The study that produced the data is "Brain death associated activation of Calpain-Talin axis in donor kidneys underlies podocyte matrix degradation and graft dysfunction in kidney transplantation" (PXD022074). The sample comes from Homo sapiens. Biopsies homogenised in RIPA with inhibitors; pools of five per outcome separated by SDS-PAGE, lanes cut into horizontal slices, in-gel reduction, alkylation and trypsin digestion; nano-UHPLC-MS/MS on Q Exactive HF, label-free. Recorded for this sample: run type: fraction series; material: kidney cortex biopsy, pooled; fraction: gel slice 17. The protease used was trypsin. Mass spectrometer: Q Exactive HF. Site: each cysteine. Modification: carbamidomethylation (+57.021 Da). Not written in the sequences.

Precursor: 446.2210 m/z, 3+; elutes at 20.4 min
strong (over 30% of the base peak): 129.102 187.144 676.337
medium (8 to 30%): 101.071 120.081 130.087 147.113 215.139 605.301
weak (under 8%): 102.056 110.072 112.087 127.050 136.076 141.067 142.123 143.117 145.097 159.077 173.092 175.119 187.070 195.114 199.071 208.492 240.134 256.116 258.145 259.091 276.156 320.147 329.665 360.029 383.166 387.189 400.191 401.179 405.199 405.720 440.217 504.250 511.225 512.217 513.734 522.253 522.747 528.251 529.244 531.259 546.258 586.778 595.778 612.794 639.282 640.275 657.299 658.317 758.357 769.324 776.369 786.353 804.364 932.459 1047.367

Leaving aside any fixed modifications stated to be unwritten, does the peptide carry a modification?
No, nothing to report.

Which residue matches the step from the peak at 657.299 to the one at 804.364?
The spacing comes out at 147.065. That corresponds to phenylalanine (F), residue mass 147.068.

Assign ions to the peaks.
147.113 y1; 276.156 y2; 405.199 y3; 401.179 b3; 529.244 b4; 657.299 b5; 804.364 b6; 932.459 b7; 531.259 b8++; 595.778 b9++; 129.102 y1-H2O; 130.087 y1-NH3; 258.145 y2-H2O; 387.189 y3-H2O; 383.166 b3-H2O; 511.225 b4-H2O; 512.217 b4-NH3; 256.116 b4-H2O++; 639.282 b5-H2O; 640.275 b5-NH3; 320.147 b5-H2O++; 786.353 b6-H2O; 522.253 b8-H2O++; 522.747 b8-NH3++; 586.778 b9-H2O++; 102.056 a1; 776.369 a6; 440.217 precursor-H2O+++; 528.251 int DRQQ; 101.071 imm. Q; 112.087 imm. R-NH3; 120.081 imm. F

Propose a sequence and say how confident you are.
EDRQQFKEEK
Estimated confidence: 0.99
Also possible: nothing close

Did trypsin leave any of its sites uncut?
2, located after R3 and K7.